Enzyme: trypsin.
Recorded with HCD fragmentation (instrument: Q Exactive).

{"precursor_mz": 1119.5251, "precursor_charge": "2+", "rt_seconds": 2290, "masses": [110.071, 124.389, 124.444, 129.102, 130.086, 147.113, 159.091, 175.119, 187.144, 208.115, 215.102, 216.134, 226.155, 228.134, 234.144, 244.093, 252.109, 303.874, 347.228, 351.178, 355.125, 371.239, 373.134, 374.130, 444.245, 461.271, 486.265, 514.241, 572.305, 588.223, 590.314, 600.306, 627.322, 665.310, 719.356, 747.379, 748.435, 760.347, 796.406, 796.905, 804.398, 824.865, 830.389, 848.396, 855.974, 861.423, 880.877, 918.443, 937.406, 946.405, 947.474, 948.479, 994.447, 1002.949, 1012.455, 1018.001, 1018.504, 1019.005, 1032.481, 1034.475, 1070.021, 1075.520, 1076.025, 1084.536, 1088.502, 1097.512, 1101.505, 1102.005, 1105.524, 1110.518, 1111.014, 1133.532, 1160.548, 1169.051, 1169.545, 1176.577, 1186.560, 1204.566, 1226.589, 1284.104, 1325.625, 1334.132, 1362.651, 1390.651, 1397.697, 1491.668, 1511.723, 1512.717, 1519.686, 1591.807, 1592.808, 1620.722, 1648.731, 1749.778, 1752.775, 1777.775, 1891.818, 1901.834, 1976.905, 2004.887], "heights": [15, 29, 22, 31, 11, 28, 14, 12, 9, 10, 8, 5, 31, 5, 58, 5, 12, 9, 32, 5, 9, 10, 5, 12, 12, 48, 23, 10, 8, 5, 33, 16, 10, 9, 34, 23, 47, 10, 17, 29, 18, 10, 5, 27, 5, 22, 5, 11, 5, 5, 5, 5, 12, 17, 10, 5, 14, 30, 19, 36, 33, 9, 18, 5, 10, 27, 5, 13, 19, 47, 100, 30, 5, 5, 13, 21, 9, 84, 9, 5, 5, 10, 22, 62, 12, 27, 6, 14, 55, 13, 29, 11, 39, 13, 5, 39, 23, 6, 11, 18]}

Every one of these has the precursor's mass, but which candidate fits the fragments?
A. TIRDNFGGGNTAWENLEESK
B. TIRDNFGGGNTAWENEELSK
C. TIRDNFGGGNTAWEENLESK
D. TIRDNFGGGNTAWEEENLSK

(D)

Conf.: almost certain
Peak assignments: 129.102: y1-18; 130.086: y1-17; 147.113: y1; 159.091: Imm-W; 187.144: a2; 216.134: y2-18; 228.134: int(NL); 234.144: y2; 244.093: int(EN); 347.228: y3; 355.125: int(EEN-18); 371.239: b3; 373.134: int(EEN); 444.245: y4-17; 461.271: y4; 486.265: b4; 572.305: y5-18; 590.314: y5; 600.306: b5; 719.356: y6; 747.379: b6; 760.347: b14^2; 804.398: b7; 824.865: b15^2; 830.389: y7-18; 848.396: y7; 861.423: b8; 880.877: b16-17^2; 918.443: b9; 937.406: b17-18^2; 946.405: b17^2; 994.447: b18-17^2; 1002.949: b18^2; 1012.455: y18^2; 1032.481: b10; 1034.475: y8; 1105.524: y9; 1110.518: p-18^2; 1111.014: p-17^2; 1133.532: b11; 1176.577: a12; 1186.560: b12-18; 1204.566: b12; 1362.651: a13; 1390.651: b13; 1491.668: y14; 1519.686: b14; 1620.722: y15-18; 1648.731: b15; 1749.778: a16; 1752.775: y16; 1777.775: b16; 1891.818: b17; 1976.905: a18; 2004.887: b18